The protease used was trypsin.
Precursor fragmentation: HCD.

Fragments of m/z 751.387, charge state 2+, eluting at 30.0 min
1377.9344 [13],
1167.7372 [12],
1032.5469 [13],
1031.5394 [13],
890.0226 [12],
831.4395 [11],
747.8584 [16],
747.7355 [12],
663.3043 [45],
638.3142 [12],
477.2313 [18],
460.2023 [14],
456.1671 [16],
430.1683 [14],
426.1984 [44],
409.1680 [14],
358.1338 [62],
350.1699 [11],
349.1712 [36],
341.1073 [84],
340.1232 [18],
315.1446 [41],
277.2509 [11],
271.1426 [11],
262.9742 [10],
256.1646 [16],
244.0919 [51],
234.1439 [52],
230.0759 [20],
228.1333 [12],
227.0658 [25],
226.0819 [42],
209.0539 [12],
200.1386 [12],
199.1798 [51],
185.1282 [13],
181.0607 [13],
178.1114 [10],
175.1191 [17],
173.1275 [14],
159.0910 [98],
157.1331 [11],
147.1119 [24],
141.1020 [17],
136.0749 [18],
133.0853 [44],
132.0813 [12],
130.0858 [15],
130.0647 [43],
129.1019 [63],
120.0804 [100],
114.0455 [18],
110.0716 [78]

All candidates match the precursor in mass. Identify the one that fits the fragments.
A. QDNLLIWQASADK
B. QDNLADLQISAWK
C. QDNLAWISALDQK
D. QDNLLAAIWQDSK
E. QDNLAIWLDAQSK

D, i.e. QDNLLAAIWQDSK.

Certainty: 99%
Fragment assignments:
m/z 129.1019: y1-H2O
m/z 130.0858: y1-NH3
m/z 147.1119: y1
m/z 157.1331: int. LA-CO
m/z 159.0910: immonium W
m/z 185.1282: int. LA
m/z 200.1386: int. NL-CO
m/z 226.0819: b2-H2O
m/z 227.0658: b2-NH3
m/z 228.1333: int. NL
m/z 230.0759: int. DN
m/z 234.1439: y2
m/z 244.0919: b2
m/z 256.1646: int. LAA
m/z 315.1446: int. WQ
m/z 340.1232: b3-H2O
m/z 341.1073: b3-NH3
m/z 349.1712: y3
m/z 358.1338: b3
m/z 430.1683: int. WQD
m/z 460.2023: y4-NH3
m/z 477.2313: y4
m/z 638.3142: b6-NH3
m/z 663.3043: y5
m/z 1031.5394: y9
m/z 1032.5469: y9 13C